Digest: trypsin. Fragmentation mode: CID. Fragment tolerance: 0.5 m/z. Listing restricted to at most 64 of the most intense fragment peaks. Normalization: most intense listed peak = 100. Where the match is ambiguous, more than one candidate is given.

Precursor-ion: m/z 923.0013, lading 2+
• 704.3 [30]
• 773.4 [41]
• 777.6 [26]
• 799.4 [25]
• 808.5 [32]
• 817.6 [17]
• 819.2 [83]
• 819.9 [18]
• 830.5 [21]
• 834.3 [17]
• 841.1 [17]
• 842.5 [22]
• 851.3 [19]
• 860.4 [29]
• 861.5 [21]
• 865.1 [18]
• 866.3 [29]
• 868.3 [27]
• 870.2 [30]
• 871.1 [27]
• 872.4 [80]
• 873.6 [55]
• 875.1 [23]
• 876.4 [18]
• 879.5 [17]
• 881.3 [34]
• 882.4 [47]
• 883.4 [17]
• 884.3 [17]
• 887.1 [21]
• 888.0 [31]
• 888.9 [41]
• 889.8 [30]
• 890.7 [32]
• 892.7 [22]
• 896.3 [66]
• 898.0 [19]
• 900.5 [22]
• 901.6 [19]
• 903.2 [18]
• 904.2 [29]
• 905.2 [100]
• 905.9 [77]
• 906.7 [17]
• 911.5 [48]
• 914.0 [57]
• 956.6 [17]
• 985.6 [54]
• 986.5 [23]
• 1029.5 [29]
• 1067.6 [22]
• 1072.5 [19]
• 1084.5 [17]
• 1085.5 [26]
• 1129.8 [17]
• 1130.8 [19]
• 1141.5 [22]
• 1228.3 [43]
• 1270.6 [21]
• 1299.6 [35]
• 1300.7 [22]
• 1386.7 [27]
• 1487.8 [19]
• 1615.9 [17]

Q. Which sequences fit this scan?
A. TQQTSSQVIVDLLDVAK
How sure: 99%

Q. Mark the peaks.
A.
872.4 → y_8
914.0 → precursor-H2O++
873.6 → y_8 iso1
985.6 → y_9
773.4 → y_7
1299.6 → y_12
808.5 → y_15++
860.4 → b_8
1386.7 → y_13
986.5 → y_9 iso1
1067.6 → y_10-NH3
1487.8 → y_14
1072.5 → b_10
1615.9 → y_15

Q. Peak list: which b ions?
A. b8 and b10.

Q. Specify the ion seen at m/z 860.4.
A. Identity of m/z 860.4: b_8 - the first 8 residues (TQQTSSQV), charge 1+.

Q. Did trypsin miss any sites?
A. Count: 0.